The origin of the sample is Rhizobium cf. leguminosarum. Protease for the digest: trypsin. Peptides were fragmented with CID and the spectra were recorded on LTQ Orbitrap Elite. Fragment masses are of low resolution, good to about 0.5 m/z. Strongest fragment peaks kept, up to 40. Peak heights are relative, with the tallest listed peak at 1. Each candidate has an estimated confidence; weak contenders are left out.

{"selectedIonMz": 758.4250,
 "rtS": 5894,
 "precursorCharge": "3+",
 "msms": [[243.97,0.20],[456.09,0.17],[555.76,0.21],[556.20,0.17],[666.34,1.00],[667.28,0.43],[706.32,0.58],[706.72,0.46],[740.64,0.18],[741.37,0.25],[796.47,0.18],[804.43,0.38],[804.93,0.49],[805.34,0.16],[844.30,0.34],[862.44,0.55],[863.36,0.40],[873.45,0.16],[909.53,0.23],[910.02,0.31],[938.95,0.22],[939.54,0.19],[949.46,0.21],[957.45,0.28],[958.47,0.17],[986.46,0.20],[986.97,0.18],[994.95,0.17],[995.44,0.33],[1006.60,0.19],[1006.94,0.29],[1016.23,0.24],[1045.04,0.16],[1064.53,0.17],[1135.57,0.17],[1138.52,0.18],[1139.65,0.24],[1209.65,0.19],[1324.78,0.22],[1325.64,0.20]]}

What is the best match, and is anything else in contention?
  ANVILYLHTLADSPVPLPDPK, probability 99%

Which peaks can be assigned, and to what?
- y2, 243.97
- y4, 456.09
- y6, 666.34
- y6 iso1, 667.28
- b13++, 706.32
- b15++, 804.93
- y8, 862.44
- y16-NH3++ or y16-H2O++, 873.45
- b17++, 909.53
- y17++, 938.95
- y9, 949.46
- y18-NH3++ or y18-H2O++, 986.46
- y18++, 995.44
- b19-H2O++, 1006.60
- y19++, 1045.04
- y10, 1064.53
- y11, 1135.57
- b10, 1138.52
- b11, 1209.65
- b12, 1324.78
- b12 iso1, 1325.64

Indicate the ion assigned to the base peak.
The identity of the m/z 666.34 peak is y6: the last 6 residues (PLPDPK), charge 1+.

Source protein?
Cytochrome c (GGE66_002845, A0A7W9ZUD5, Rhizobium leguminosarum), residues 164 to 184 (shared; other genes: 4).